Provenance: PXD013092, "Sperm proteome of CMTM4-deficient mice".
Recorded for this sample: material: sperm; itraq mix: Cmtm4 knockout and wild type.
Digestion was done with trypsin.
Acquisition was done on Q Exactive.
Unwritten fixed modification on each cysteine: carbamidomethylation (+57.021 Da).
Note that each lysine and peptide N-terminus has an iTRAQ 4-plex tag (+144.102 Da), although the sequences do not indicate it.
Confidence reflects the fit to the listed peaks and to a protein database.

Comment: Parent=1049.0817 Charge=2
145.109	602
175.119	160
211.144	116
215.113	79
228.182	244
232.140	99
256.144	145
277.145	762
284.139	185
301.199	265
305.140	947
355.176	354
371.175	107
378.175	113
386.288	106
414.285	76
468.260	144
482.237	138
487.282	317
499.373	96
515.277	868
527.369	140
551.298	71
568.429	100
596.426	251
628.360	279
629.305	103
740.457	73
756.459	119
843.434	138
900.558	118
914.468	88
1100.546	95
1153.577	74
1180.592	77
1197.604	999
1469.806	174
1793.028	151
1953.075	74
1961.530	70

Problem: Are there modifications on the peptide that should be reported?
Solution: Modifications to report: none.

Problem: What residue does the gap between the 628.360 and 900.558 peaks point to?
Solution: The residue matching the gap of 272.198 is lysine (K) with an iTRAQ 4-plex tag, residue mass 272.197.

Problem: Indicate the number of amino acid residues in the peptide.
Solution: The peptide is 15 residues long.

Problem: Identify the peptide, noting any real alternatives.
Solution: CPLLKPWALTFSYGR (99%)

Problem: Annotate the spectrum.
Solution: 175.119 [y1], 232.140 [y2], 482.237 [y4], 629.305 [y5], 843.434 [y7], 914.468 [y8], 1100.546 [y9], 1197.604 [y10], 1469.806 [y11], 1793.028 [y14], 305.140 [b1], 515.277 [b3], 628.360 [b4], 900.558 [b5], 215.113 [y2-NH3], 378.175 [y3-NH3], 1180.592 [y10-NH3], 277.145 [a1], 487.282 [a3], 211.144 [internal PL], 256.144 [internal PW-CO], 284.139 [internal PW], 355.176 [internal PWA], 386.288 [internal LK], 468.260 [internal PWAL], 499.373 [internal LLK], 596.426 [internal PLLK], 145.109 [whole tag]